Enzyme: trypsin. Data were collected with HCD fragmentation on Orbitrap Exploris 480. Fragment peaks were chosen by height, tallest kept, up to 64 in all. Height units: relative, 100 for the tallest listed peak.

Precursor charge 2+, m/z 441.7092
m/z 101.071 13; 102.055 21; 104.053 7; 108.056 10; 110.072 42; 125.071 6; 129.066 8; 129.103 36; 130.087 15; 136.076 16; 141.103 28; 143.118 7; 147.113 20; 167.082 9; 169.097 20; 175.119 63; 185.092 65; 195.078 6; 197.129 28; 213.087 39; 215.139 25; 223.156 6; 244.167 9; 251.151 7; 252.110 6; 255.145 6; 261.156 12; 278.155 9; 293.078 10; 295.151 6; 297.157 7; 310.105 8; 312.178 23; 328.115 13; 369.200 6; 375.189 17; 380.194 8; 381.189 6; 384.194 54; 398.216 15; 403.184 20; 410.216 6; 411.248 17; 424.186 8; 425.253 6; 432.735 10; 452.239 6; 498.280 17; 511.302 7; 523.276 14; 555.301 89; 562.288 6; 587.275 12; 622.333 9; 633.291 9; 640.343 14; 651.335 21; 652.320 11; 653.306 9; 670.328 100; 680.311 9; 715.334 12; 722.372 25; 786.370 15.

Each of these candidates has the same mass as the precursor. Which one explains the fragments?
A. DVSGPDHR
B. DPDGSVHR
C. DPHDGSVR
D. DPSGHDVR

DPDGSVHR, candidate B.

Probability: 99%
Peak annotations:
110.072  imm(H)
175.119  y1
185.092  a2
195.078  b2-H2O
213.087  b2
278.155  y5(2+)
295.151  y2-NH3
310.105  b3-H2O
312.178  y2
328.115  b3
375.189  y7-H2O(2+)
381.189  int GSVH
384.194  y7(2+)
411.248  y3
498.280  y4
555.301  y5
652.320  y6-H2O
653.306  y6-NH3
670.328  y6